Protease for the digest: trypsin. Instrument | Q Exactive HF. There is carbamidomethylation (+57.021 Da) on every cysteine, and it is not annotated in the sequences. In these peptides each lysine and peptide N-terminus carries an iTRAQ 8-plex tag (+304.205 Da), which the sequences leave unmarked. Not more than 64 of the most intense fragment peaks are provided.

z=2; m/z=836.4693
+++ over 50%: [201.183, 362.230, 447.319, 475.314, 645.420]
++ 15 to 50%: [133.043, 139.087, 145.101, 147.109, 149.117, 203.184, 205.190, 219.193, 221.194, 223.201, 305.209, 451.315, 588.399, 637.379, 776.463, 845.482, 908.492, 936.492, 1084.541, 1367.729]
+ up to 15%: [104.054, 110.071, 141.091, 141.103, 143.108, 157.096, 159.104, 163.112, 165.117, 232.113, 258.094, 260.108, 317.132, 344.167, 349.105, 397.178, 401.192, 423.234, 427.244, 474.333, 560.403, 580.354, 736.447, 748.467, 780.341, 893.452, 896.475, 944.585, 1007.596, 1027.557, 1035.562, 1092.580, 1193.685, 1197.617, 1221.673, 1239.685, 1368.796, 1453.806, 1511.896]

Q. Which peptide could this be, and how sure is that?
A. GLLGMCVGEK 0.99

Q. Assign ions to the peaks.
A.
mz,ion
451.315,y(1)
580.354,y(2)
637.379,y(3)
736.447,y(4)
896.475,y(5)
1084.541,y(7)
1197.617,y(8)
362.230,b(1)
475.314,b(2)
588.399,b(3)
645.420,b(4)
776.463,b(5)
936.492,b(6)
1035.562,b(7)
1092.580,b(8)
447.319,a(2)
560.403,a(3)
748.467,a(5)
908.492,a(6)
157.096,internal VG
104.054,Imm-M
133.043,Imm-C(cam)
305.209,intact tag

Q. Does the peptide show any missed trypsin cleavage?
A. Missed cleavages: none.

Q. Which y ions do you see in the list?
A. y1, y2, y3, y4, y5, y7 and y8.

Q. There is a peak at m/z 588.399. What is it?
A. The ion at m/z 588.399 is b(3), corresponding to the first 3 residues (GLL), charge 1+.